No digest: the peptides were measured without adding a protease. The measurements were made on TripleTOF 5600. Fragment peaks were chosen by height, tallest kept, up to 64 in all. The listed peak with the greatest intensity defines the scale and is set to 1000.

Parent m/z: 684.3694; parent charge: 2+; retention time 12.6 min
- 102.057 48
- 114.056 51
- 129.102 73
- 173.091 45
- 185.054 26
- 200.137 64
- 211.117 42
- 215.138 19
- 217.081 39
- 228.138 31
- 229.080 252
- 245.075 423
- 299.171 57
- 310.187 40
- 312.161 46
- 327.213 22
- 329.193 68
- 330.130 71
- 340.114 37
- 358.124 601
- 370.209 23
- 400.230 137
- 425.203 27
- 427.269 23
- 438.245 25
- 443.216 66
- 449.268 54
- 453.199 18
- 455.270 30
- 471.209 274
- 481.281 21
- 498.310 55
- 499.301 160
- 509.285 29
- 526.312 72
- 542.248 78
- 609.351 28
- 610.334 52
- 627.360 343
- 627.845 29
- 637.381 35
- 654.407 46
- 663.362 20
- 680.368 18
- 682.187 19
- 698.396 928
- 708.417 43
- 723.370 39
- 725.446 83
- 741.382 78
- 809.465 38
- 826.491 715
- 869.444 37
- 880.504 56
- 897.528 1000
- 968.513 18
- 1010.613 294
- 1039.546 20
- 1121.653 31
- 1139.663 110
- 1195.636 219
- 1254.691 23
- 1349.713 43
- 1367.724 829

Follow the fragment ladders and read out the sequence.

Charge 2+ and m/z 684.3694 put the neutral mass of the precursor at 1366.724 Da.

The y ions, taken from the C-terminus, build up from water plus a proton (19.018):
y2 173.091: +154.073 = a gap that fits G + P (order open)
y3 329.193: +156.102 = R
y4 400.230: +71.037 = A
y5 499.301: +99.071 = V
y6 627.360: +128.059 = Q
y7 698.396: +71.036 = A
y8 826.491: +128.095 = K
y9 897.528: +71.037 = A
y10 1010.613: +113.085 = L/I
y11 1139.663: +129.050 = E
y12 1254.691: +115.028 = D
Whole peptide (MH+) minus the last y ion: 113.04 = A with the terminal +42.01

b series, read from the N-terminus, beginning at a proton (1.007):
b1 114.056: +113.049 = A with the terminal +42.01
b2 229.080: +115.024 = D
b3 358.124: +129.044 = E
b4 471.209: +113.085 = L/I
b5 542.248: +71.039 = A
b7 741.382: +199.134 = a gap that fits A + K (order open)
b8 869.444: +128.062 = Q
b9 968.513: +99.069 = V
b10 1039.546: +71.033 = A
b11 1195.636: +156.090 = R
From the last b ion to the whole peptide (MH+ - H2O): 154.08 = a gap that fits G + P (order open)

These steps get as far as (+42.01)-ADELAKAQVAR[154.073], leaving the gaps open. Each L may be isoleucine.

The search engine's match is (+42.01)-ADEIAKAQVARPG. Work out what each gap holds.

Gap 154.073 -> PG (154.074)
The peptide's calculated mass is 1366.720 Da.

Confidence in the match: almost certain, 99%
Peak labels:
  114.056 b1
  173.091 y2
  217.081 internal-DE-CO
  229.080 b2
  245.075 internal-DE
  299.171 internal-AQV
  312.161 y3-NH3
  327.213 internal-VAR
  329.193 y3
  330.130 a3
  340.114 b3-H2O
  358.124 b3
  370.209 internal-AQVA
  400.230 y4
  427.269 internal-KAQV
  443.216 a4
  449.268 y9²⁺
  453.199 b4-H2O
  455.270 internal-QVAR
  471.209 b4
  499.301 y5
  542.248 b5
  610.334 y6-NH3
  627.360 y6
  627.845 y12²⁺
  698.396 y7
  723.370 b7-H2O
  741.382 b7
  809.465 y8-NH3
  826.491 y8
  869.444 b8
  880.504 y9-NH3
  897.528 y9
  968.513 b9
  1010.613 y10
  1039.546 b10
  1121.653 y11-H2O
  1139.663 y11
  1195.636 b11
  1254.691 y12
  1367.724 precursor